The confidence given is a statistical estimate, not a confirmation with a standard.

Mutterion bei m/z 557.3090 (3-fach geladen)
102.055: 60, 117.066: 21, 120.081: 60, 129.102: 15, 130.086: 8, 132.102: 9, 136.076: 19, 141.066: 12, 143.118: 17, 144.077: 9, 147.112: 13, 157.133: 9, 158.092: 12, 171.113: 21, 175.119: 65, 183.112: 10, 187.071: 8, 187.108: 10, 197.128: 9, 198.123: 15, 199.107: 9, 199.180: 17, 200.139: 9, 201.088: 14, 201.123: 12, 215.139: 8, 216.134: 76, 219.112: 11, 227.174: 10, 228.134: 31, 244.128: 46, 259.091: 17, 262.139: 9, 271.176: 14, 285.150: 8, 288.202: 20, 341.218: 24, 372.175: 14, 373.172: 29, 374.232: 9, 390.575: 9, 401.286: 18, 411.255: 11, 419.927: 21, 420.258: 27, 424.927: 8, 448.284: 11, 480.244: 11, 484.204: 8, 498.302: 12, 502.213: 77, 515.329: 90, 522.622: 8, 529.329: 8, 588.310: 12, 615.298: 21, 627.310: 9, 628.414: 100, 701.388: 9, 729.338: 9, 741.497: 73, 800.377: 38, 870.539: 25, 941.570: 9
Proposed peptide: (+57.02)-SVEELNAELLNLLR
ID confidence: 70%
Runners-up: none of these (prob. 30%)
Measured neutral mass: 1668.905 Da
What each peak is:
102.055: 60 <immonium E>, 117.066: 21 <a1>, 120.081: 60 <?>, 129.102: 15 <?>, 130.086: 8 <?>, 132.102: 9 <?>, 136.076: 19 <?>, 141.066: 12 <?>, 143.118: 17 <?>, 144.077: 9 <?>, 147.112: 13 <?>, 157.133: 9 <?>, 158.092: 12 <y1-17>, 171.113: 21 <?>, 175.119: 65 <y1>, 183.112: 10 <?>, 187.071: 8 <?>, 187.108: 10 <?>, 197.128: 9 <?>, 198.123: 15 <?>, 199.107: 9 <?>, 199.180: 17 <int. LL-28>, 200.139: 9 <int. LN-28>, 201.088: 14 <int. AE>, 201.123: 12 <?>, 215.139: 8 <?>, 216.134: 76 <a2>, 219.112: 11 <?>, 227.174: 10 <int. LL>, 228.134: 31 <int. LN>, 244.128: 46 <b2>, 259.091: 17 <int. EE>, 262.139: 9 <?>, 271.176: 14 <y2-17>, 285.150: 8 <?>, 288.202: 20 <y2>, 341.218: 24 <int. LLN>, 372.175: 14 <int. EEL>, 373.172: 29 <b3>, 374.232: 9 <?>, 390.575: 9 <?>, 401.286: 18 <y3>, 411.255: 11 <?>, 419.927: 21 <?>, 420.258: 27 <?>, 424.927: 8 <?>, 448.284: 11 <?>, 480.244: 11 <?>, 484.204: 8 <b4-18>, 498.302: 12 <y4-17>, 502.213: 77 <b4>, 515.329: 90 <y4>, 522.622: 8 <?>, 529.329: 8 <?>, 588.310: 12 <?>, 615.298: 21 <b5>, 627.310: 9 <?>, 628.414: 100 <y5>, 701.388: 9 <?>, 729.338: 9 <b6>, 741.497: 73 <y6>, 800.377: 38 <b7>, 870.539: 25 <y7>, 941.570: 9 <y8>

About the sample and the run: Digest: trypsin. Run on Q Exactive HF, fragmented with HCD.